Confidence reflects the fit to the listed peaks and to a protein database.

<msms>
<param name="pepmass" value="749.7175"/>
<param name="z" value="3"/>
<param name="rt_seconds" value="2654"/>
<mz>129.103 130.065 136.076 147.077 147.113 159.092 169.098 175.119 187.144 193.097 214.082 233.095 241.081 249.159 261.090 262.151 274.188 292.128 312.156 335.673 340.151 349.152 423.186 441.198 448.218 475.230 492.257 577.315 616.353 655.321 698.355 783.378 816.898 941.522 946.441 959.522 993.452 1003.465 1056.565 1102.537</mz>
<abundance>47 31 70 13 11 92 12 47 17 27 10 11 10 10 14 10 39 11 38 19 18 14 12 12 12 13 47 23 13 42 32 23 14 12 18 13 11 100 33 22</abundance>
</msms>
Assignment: [Carbamidomethyl]-VGSVKVSSGTWVGYQYPGYR
Match confidence: outside chance
Alternative assignments: VGSVK[Carbamidomethyl]VSSGTWVGYQYPGYR - outside chance
Measured neutral mass: 2246.131 Da
Interpreted peaks for the leading candidate:
ion	m/z
y8+	1003.465
immonium W	159.092
immonium Y	136.076
y1+	175.119
y4+	492.257
a1+	129.103
y5+	655.321
y6+	783.378
y9+	1102.537
y7+	946.441
int. GYQ	349.152
y4-NH3+	475.230
b10+	959.522
int. VGYQ	448.218
int. YQ	292.128

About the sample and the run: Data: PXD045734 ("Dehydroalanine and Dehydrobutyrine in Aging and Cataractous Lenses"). The sample was taken from Homo sapiens. The sample: material: lens fiber cells; extract: urea-insoluble fraction; lens region: cortex. Digestion protease: trypsin. For these measurements the instrument was Q Exactive and fragmentation was done by HCD.